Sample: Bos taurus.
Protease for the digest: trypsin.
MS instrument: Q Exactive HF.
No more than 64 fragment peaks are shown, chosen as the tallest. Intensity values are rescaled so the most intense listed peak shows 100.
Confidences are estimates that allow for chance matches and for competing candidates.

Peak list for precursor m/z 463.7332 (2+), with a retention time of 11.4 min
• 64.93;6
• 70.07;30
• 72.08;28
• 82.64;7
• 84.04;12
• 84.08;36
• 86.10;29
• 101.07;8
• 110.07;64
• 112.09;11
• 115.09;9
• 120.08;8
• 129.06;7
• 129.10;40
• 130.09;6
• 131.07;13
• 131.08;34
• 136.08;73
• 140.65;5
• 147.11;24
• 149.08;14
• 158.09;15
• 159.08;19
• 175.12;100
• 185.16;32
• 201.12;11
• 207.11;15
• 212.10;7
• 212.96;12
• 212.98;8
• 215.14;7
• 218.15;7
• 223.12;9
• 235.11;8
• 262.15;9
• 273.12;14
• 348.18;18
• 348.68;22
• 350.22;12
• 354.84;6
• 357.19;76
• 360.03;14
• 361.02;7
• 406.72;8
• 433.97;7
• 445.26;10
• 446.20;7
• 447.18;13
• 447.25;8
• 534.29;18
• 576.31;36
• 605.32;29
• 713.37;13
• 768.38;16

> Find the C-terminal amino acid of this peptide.
Lysine [K].

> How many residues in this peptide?
It has 10 residues.

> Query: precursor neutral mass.
925.452 Da; that is (m/z − 1.00728) times 2.

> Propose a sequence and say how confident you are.
SAYASGTAAK - firm, 99%

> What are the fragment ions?
y1 147.11; y2 218.15; y6 534.29; y7 605.32; y8 768.38; b2 159.08; y1-H2O 129.10; y1-NH3 130.09; y2-NH3 201.12; a2 131.08; immonium K-NH3 84.08; immonium Y 136.08

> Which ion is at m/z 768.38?
The ion observed at m/z 768.38 is y8. It represents the last 8 residues (YASGTAAK), charge 1+.

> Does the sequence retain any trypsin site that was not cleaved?
It has none.

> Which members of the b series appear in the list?
b2.

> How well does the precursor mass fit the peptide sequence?
Calc. m/z 463.7325, error +1.4 ppm.